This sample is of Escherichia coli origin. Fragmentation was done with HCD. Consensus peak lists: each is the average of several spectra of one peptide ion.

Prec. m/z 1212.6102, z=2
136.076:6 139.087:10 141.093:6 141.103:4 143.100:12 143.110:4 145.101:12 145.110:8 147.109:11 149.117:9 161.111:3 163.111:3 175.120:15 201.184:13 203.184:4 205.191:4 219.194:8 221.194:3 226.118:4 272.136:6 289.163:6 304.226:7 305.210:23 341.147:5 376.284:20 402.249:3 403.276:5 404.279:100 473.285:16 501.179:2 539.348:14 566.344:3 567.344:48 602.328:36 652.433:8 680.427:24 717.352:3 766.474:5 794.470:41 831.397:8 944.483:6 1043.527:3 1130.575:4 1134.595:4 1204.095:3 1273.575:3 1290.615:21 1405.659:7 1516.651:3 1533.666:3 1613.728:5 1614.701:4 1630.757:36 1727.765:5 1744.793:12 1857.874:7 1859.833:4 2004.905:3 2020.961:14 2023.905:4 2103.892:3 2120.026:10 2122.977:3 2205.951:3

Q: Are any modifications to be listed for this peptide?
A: The answer is yes: an iTRAQ 8-plex tag on the N-terminus and carbamidomethylation on C8.

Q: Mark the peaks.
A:
175.12,y1 +R
289.16,y2 +N
402.25,y3 +L
473.29,y4 +A
602.33,y5 +E
717.35,y6 +D
831.40,y7 +N
944.48,y8 +I
1130.58,y10 +SV
1290.62,y11 +C[Carbamidomethyl]
1405.66,y12 +D
1630.76,y14 +PQ
1744.79,y15 +N
1857.87,y16 +L
2020.96,y17 +Y
404.28,b1 +[iTRAQ8plex]-V
567.34,b2 +Y
680.43,b3 +L
794.47,b4 +N
1134.60,b7 +PQD
272.14,y2-NH3
1273.58,y11-NH3
1516.65,y13-NH3
1613.73,y14-NH3
1727.77,y15-NH3
376.28,a1
539.35,a2
652.43,a3
766.47,a4
1204.10,parent-NH3^2
226.12,internal PQ
341.15,internal PQD
501.18,internal PQDC[Carbamidomethyl]
136.08,immonium Y
305.21,cleaved tag

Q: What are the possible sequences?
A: [iTRAQ8plex]-VYLNPQDC[Carbamidomethyl]SVINDEALNR
Reliability: 99%

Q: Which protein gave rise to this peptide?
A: Putative glucose-6-phosphate 1-epimerase (yeaD, P39173), residues 210 to 227.